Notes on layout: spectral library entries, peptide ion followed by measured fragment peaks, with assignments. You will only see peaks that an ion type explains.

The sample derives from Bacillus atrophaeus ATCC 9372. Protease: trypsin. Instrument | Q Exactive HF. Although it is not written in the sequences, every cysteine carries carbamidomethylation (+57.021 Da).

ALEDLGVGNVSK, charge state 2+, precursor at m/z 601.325
1. 1017.52; 32 "y10"
2. 999.51; 6 "y10-H2O"
3. 888.47; 30 "y9"
4. 871.45; 2 "y9-NH3"
5. 870.47; 2 "y9-H2O"
6. 773.45; 22 "y8"
7. 660.37; 71 "y7"
8. 642.35; 2 "y7-H2O"
9. 603.34; 14 "y6"
10. 542.28; 3 "b5"
11. 504.28; 43 "y5"
12. 487.25; 4 "y5-NH3"
13. 447.25; 5 "y4"
14. 429.20; 18 "b4"
15. 411.19; 4 "b4-H2O"
16. 358.16; 13 "internal LED"
17. 340.15; 5 "internal LED-H2O"
18. 333.21; 5 "y3"
19. 328.16; 4 "internal GVGN"
20. 314.17; 3 "b3"
21. 286.14; 4 "internal DLG"
22. 271.14; 3 "internal VGN"
23. 245.08; 10 "internal ED"
24. 243.13; 4 "internal LE"
25. 234.14; 18 "y2"
26. 229.12; 2 "internal DL"
27. 227.07; 3 "internal ED-H2O"
28. 217.08; 2 "internal ED-CO"
29. 216.13; 3 "y2-H2O"
30. 215.14; 5 "internal LE-CO"
31. 201.12; 4 "internal DL-CO"
32. 185.13; 65 "b2"
33. 172.07; 2 "internal GN"
34. 157.13; 100 "a2"
35. 147.11; 6 "y1"
36. 130.09; 2 "y1-NH3"
37. 129.10; 7 "y1-H2O"
38. 102.06; 5 "imm(E)"
39. 86.10; 48 "imm(L/I)"
40. 84.08; 4 "imm(K-NH3)"
Est. probability: 99%